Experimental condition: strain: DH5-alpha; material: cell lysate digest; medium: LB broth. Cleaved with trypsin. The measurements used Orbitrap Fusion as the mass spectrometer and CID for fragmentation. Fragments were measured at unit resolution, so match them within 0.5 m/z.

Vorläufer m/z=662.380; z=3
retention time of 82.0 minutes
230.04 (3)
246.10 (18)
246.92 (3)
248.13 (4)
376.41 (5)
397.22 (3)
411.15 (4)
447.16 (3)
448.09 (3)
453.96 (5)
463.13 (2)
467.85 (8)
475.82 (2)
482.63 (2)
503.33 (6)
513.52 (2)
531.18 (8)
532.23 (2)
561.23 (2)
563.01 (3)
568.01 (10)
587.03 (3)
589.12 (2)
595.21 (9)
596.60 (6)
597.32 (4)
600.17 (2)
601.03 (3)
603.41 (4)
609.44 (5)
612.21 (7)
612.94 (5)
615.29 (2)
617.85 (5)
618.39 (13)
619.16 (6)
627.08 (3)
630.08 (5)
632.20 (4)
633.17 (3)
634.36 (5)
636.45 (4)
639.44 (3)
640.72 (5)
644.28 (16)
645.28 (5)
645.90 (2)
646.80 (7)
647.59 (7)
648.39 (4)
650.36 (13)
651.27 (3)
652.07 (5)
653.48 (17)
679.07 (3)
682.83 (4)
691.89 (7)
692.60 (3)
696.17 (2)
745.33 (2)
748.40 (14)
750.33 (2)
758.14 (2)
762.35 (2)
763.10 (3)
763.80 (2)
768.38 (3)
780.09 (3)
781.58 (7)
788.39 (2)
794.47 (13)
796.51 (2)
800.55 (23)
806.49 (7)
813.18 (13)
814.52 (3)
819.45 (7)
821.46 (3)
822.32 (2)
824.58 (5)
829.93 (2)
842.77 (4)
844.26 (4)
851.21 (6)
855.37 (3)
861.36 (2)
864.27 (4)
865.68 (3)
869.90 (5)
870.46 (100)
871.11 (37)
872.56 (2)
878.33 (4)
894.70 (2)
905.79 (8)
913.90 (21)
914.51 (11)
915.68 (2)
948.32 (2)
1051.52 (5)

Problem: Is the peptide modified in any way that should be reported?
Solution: Yes, the peptide bears a TMT 6/10/11-plex tag on the N-terminus and a TMT 6/10/11-plex tag on K2.

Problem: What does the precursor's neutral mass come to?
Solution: (m/z − 1.00728) × 3 = 1984.118 Da.

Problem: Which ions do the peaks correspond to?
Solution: 246.10 y2 +AR, 603.41 y5 +LED, 750.33 y6 +F, 1051.52 y9 +AET, 821.46 b3 +[TMT6plex]-AK[TMT6plex]Y, 467.85 b4++ +I, 568.01 b6++ +AE, 618.39 b7++ +T, 748.40 b9++ +FL, 813.18 b10++ +E, 870.46 b11++ +D

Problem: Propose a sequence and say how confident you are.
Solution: [TMT6plex]-AK[TMT6plex]YIAETFLEDAR
Estimated confidence: 0.99

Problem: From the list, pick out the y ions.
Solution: y2, y5, y6 and y9.

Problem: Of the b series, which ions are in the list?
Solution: b3, b4, b6, b7, b9, b10 and b11.